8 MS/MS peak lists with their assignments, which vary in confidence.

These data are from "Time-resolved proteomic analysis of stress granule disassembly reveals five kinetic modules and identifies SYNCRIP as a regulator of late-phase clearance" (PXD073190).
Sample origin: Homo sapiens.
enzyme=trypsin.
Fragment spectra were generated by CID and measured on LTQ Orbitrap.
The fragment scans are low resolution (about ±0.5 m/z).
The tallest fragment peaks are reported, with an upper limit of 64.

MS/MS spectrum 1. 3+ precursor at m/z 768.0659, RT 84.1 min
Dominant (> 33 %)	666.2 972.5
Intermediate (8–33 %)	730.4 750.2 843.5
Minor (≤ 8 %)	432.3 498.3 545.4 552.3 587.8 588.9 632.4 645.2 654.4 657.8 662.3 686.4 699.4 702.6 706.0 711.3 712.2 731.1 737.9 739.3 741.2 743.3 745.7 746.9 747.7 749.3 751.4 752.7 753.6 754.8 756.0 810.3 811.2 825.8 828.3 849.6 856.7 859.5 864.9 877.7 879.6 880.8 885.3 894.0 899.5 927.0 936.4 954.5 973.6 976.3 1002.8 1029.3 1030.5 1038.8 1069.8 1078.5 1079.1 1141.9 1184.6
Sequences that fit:
1) LLC(cam)ETLLEPGC(pam)QLESLWVK, probability 85%
Molecular formula: C103H168N24O31S2
Calculated mass: 2301.1749 Da
Neutral mass: 2301.176 Da
Peak annotations: 666.2 [y11 2+], 972.5 [b8], 730.4 [b6 or y12 2+], 843.5 [b7 or y14 2+], 973.6 [b8 13C], 632.4 [y5], 894.0 [y15 2+], 588.9 [y9 2+], 432.3 [y3], 545.4 [y4]

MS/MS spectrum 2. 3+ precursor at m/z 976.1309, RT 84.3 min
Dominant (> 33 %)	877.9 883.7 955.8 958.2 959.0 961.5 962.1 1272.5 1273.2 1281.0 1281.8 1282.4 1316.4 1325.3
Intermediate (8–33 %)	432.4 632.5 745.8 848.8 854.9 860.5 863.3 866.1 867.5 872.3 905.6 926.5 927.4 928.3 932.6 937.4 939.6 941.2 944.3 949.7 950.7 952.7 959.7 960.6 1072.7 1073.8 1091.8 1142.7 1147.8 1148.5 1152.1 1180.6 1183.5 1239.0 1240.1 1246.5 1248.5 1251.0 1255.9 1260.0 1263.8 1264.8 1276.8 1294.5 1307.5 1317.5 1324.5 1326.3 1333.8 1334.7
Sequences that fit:
1) NYSPYYNTIDDLKDQIVDLTVGNNK, carrying an aluminium ion in place of three protons (+23.958 Da) at an undetermined site, probability 90%
Neutral mass: 2925.371 Da
Peak annotations: 1325.3 [y23 2+], 959.7 [y9], 860.5 [y8], 1091.8 [b18 2+], 632.5 [y6], 1248.5 [b21 2+], 1333.8 [b23 2+], 1072.7 [y10], 848.8 [y15 2+], 432.4 [y4], 1073.8 [y10 13C], 1276.8 [b22 2+]

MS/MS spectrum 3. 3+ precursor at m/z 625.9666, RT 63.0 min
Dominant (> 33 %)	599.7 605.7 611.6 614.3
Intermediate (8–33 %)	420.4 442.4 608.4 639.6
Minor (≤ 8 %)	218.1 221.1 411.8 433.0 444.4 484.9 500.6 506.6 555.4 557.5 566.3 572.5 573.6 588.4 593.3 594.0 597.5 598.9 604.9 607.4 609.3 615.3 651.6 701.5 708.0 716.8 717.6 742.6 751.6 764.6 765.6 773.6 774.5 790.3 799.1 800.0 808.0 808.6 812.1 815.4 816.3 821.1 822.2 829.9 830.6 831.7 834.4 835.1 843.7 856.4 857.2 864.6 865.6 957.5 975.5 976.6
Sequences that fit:
1) TLNDMRQEYEQLIAK with an aluminium ion in place of three protons (+23.958 Da) (unlocalised), probability 40%
Neutral mass: 1874.878 Da
Peak annotations: 651.6 [y10 2+], 865.6 [b14 2+], 864.6 [y7], 218.1 [y2], 829.9 [b13 2+], 588.4 [b9 2+], 701.5 [y6], 572.5 [y5]

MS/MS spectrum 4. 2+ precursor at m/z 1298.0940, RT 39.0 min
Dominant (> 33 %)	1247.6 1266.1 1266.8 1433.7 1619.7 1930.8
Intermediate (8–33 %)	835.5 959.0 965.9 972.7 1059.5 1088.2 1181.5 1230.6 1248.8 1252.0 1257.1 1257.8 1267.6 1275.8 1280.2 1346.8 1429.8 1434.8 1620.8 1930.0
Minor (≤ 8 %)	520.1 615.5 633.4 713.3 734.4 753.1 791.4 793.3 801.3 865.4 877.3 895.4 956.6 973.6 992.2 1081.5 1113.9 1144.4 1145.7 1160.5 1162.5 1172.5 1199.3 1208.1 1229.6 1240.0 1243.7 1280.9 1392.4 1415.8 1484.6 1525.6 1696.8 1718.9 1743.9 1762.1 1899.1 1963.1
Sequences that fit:
1) M(ox)SGE(me)C(cam)APNVSVSVSTSHTTISGGGSR, probability 75%
Neutral mass: 2594.173 Da
Peak annotations: 1247.6 [y13], 1433.7 [y15], 1619.7 [y17], 1248.8 [y13 13C], 965.9 [y20 2+], 1620.8 [y17 13C], 1930.0 [y20], 1434.8 [y15 13C], 835.5 [y9], 1059.5 [y11], 1181.5 [y24 2+], 1230.6 [y13-NH3], 1346.8 [y14], 734.4 [y8], 1415.8 [y15-H2O], 520.1 [y6], 1229.6 [y13-H2O], 1160.5 [y12], 956.6 [y20-H2O 2+], 1144.4 [b11-H2O], 1718.9 [y18], 633.4 [y7], 1743.9 [b17-NH3], 1162.5 [b11], 877.3 [b8]

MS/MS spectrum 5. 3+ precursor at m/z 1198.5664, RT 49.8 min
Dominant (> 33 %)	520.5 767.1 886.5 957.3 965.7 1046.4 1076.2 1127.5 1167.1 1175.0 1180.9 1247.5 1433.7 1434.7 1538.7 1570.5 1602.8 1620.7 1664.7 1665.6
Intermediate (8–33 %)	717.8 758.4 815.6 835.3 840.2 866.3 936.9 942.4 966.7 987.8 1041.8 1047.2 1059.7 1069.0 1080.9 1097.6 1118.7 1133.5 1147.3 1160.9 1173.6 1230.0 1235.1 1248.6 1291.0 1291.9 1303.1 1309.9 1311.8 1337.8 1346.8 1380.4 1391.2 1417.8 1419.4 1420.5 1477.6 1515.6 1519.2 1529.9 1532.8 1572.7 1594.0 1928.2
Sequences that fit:
1) TLLEGEESRMSGE(me)C(cam)APNVSVSVSTSHTTISGGGSR, probability 15%
2) TLLEGEESR(me)MSGEC(cam)APNVSVSVSTSHTTISGGGSR, probability 5%
3) TLLE(me)GEESRMSGEC(cam)APNVSVSVSTSHTTISGGGSR, probability 5%
4) TLLEGE(me)ESRMSGEC(cam)APNVSVSVSTSHTTISGGGSR, probability 5%
These differ only in where the modification sits.
Neutral mass: 3592.677 Da
Peak annotations for the leading candidate: 1247.5 [y13], 965.7 [y20 2+], 1127.5 [y33 3+], 1180.9 [y24 2+], 520.5 [y6], 1433.7 [y15 or b13], 1664.7 [b15], 1665.6 [b15 13C], 767.1 [y16 2+], 1248.6 [y13 13C], 1380.4 [b26 2+], 1532.8 [y16], 1572.7 [b30-NH3 2+ or b30-H2O 2+], 1080.9 [y22 2+ or b20 2+], 987.8 [b18 2+ or b28 3+], 1059.7 [y11], 835.3 [y9], 1303.1 [b25-NH3 2+ or b25-H2O 2+], 717.8 [b13 2+ or y15 2+], 1311.8 [b25 2+], 1346.8 [y14]

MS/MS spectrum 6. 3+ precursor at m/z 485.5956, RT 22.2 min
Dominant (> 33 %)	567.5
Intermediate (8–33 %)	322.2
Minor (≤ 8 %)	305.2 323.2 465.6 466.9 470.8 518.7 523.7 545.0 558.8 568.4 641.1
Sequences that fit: no peptide assigned
Neutral mass: 1453.765 Da

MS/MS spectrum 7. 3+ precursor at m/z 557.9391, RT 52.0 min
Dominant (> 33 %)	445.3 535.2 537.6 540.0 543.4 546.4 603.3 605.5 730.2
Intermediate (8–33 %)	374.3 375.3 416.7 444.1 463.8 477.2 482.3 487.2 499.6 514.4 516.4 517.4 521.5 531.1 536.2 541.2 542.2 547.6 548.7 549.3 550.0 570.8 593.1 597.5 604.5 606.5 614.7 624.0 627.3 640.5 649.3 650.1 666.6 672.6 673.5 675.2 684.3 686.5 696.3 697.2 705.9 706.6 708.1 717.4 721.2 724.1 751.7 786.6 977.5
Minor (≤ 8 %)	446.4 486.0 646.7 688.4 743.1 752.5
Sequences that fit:
1) NFILDQTNVSAAAQR plus an aluminium ion in place of three protons (+23.958 Da), site not determined, probability 90%
Neutral mass: 1670.795 Da
Peak annotations: 535.2 [b9 2+], 445.3 [y4], 603.3 [y6], 605.5 [b11-H2O 2+], 516.4 [y5], 593.1 [y11 2+], 705.9 [y13 2+], 374.3 [y3], 604.5 [y6 13C], 614.7 [b11 2+], 627.3 [b5], 486.0 [b8 2+], 446.4 [y4 13C]

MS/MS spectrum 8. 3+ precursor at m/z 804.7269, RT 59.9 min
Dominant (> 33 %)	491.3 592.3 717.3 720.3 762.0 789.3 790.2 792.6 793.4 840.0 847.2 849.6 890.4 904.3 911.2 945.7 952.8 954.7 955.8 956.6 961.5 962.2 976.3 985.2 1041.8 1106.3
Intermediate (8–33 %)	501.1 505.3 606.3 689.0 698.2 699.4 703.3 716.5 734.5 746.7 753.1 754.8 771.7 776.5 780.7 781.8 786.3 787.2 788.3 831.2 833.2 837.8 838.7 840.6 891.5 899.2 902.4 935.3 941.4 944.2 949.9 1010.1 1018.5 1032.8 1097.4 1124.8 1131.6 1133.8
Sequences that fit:
1) SNELGDVGVHC(pam)VLQGLQTPSC(cam)K, probability 65%
Neutral mass: 2411.159 Da
Peak annotations: 985.2 [y18 2+], 961.5 [b18 2+], 911.2 [b17 2+], 847.2 [b16 2+], 1041.8 [y19 2+], 762.0 [b14 2+], 890.4 [y8], 491.3 [y4], 592.3 [y5], 720.3 [y6], 1106.3 [y20 2+], 849.6 [y15 2+], 698.2 [b13 2+], 833.2 [y7], 1133.8 [b21 2+], 899.2 [y16 2+], 1018.5 [y9], 771.7 [y13 2+], 1010.1 [b19 2+], 703.3 [y6-NH3 or y12 2+], 1131.6 [y10], 501.1 [b5], 891.5 [y8 13C]